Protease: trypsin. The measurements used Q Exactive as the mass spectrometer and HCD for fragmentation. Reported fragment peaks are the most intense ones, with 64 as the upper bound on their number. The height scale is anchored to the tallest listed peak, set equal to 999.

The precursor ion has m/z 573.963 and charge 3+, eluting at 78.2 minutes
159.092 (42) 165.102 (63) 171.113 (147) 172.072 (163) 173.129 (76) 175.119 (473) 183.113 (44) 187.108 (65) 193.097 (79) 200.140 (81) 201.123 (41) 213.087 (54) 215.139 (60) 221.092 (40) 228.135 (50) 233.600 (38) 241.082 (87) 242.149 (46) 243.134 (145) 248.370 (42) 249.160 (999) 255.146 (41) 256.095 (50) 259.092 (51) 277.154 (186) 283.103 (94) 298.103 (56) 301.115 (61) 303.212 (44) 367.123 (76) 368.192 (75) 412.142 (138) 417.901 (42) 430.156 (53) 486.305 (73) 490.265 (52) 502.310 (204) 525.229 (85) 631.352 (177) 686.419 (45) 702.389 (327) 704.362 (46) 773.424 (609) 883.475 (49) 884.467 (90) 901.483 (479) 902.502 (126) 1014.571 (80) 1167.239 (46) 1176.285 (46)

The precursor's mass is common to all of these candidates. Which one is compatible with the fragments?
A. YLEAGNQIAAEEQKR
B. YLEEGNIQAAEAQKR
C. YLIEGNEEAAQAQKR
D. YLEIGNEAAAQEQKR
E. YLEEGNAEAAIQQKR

Option B, YLEEGNIQAAEAQKR. Matches (b and y ions) = 3 for A, 9 for B, 5 for C, 4 for D and 4 for E.

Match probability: 99%
Ion assignments: 175.119 y1, 303.212 y2, 502.310 y4, 631.352 y5, 702.389 y6, 773.424 y7, 901.483 y8, 1014.571 y9, 277.154 b2, 883.475 y8-H2O, 884.467 y8-NH3, 249.160 a2, 172.072 internal-GN, 200.140 internal-NI-CO, 215.139 internal-LE-CO, 228.135 internal-NI, 241.082 internal-EE-H2O, 242.149 internal-IQ, 243.134 internal-LE, 259.092 internal-EE, 283.103 internal-EGN-H2O, 301.115 internal-EGN, 430.156 internal-EEGN